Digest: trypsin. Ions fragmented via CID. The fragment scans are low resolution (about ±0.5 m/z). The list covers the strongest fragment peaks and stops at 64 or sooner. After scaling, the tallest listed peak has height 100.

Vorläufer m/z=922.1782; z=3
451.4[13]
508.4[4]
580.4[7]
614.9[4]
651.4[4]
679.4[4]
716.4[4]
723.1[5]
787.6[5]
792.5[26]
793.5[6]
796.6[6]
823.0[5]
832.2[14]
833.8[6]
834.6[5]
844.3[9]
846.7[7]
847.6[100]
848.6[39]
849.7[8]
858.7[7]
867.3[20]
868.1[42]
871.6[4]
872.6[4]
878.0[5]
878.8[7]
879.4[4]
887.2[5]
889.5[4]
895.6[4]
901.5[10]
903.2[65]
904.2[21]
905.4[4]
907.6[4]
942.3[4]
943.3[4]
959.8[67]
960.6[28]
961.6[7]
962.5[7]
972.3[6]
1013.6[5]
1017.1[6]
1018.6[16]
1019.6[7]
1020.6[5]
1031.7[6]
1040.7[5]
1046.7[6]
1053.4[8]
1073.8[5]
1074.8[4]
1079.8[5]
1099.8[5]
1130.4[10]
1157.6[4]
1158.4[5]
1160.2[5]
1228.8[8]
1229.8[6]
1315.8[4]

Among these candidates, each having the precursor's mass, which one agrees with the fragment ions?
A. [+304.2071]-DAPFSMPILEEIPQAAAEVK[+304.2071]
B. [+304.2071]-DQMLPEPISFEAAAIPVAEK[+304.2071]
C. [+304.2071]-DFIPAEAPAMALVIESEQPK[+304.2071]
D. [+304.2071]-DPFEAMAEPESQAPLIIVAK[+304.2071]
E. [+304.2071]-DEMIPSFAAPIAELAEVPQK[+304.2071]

Answer: B ([+304.2071]-DQMLPEPISFEAAAIPVAEK[+304.2071]). Ion types: b and y; matched: 4 for A, 12 for B, 4 for C, 5 for D and 3 for E.

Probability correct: 0.99
Fragment annotation: {"y1": 451.4, "y2": 580.4, "b3": 679.4, "b4": 792.5, "b4 13C": 793.5, "b12(2+)": 832.2, "y5": 847.6, "y5 13C": 848.6, "b13(2+)": 867.3, "b5": 889.5, "b14(2+)": 903.2, "b15(2+)": 959.8, "b6": 1018.6, "b6 13C": 1019.6, "y7": 1031.7, "b8": 1228.8, "b8 13C": 1229.8, "b9": 1315.8}